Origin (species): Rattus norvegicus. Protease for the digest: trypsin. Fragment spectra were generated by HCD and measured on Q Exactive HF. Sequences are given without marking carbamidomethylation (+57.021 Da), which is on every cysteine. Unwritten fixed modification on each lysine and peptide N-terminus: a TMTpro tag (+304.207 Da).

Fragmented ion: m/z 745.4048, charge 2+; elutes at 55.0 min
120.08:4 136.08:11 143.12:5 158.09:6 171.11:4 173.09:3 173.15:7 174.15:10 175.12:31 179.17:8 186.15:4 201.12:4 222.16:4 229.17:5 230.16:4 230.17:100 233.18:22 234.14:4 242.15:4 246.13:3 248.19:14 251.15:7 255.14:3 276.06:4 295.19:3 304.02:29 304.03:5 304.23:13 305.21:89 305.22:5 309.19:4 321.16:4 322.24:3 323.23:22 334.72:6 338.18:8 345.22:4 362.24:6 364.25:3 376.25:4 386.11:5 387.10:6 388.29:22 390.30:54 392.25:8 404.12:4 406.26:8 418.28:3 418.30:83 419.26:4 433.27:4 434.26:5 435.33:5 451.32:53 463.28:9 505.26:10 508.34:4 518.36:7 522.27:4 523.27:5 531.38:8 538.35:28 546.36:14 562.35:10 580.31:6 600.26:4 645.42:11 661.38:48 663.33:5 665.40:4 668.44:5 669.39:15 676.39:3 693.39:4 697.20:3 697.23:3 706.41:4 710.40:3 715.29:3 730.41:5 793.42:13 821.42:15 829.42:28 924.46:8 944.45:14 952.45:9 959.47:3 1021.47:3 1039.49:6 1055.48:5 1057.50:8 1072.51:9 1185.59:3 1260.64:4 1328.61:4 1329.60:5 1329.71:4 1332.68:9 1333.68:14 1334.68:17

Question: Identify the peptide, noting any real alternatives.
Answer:
1. LQDCMSK - confident

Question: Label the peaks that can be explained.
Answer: cleaved tag 305.21, a(1) 390.30, int QDC 404.12, b(1) 418.30, y(1) 451.32, a(2) 518.36, y(2) 538.35, b(2) 546.36, b(3) 661.38, y(3) 669.39, a(4) 793.42, b(4) 821.42, y(4) 829.42, a(5) 924.46, y(5) 944.45, b(5) 952.45, b(6)-18 1021.47, b(6) 1039.49, y(6)-17 1055.48, y(6) 1072.51

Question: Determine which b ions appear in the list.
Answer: b1, b2, b3, b4, b5 and b6.

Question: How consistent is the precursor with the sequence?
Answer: Against the calculated m/z of 745.4036, the error is +1.7 ppm.